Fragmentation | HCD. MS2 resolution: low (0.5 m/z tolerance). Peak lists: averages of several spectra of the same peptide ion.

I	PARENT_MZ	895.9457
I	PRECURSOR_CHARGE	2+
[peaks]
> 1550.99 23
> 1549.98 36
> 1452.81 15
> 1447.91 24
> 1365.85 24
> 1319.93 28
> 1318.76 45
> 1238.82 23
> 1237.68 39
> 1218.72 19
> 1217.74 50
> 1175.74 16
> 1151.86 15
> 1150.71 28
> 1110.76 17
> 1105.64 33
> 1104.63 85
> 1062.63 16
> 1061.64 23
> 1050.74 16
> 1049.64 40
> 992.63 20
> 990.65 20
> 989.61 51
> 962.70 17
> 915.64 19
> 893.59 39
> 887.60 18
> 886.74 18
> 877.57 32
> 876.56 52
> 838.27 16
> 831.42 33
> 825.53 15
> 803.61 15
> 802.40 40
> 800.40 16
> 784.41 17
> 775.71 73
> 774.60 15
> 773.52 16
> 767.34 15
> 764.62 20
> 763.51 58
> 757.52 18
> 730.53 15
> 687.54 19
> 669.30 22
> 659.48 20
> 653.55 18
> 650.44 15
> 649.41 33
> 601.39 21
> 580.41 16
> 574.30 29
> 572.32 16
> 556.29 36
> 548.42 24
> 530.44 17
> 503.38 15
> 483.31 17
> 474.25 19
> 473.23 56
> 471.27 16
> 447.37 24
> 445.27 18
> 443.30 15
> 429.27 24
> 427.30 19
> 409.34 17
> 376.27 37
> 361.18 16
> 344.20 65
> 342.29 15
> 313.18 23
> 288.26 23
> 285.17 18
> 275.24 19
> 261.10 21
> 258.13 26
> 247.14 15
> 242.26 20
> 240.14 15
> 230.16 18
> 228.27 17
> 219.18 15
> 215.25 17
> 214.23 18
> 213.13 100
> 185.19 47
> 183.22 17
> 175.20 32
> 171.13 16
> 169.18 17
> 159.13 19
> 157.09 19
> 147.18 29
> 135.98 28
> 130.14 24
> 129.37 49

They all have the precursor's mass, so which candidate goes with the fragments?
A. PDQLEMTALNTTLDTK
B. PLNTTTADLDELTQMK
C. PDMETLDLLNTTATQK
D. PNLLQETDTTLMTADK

Candidate C, PDMETLDLLNTTATQK.

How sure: 99%
Peak labels: 147.18 is y1, 185.19 is a2, 213.13 is b2, 275.24 is y2, 344.20 is b3, 376.27 is y3, 429.27 is y4-H2O, 445.27 is a4, 447.37 is y4, 473.23 is b4, 474.25 is b4 iso1, 548.42 is y5, 556.29 is b5-H2O, 574.30 is b5, 649.41 is y6, 650.44 is y6 iso1, 669.30 is b6-H2O, 763.51 is y7, 764.62 is y7 iso1, 784.41 is b7-H2O, 802.40 is b7, 876.56 is y8, 877.57 is y8 iso1, 989.61 is y9, 990.65 is y9 iso1, 1104.63 is y10, 1105.64 is y10 iso1, 1217.74 is y11, 1218.72 is y11 iso1, 1318.76 is y12, 1319.93 is y12 iso1, 1447.91 is y13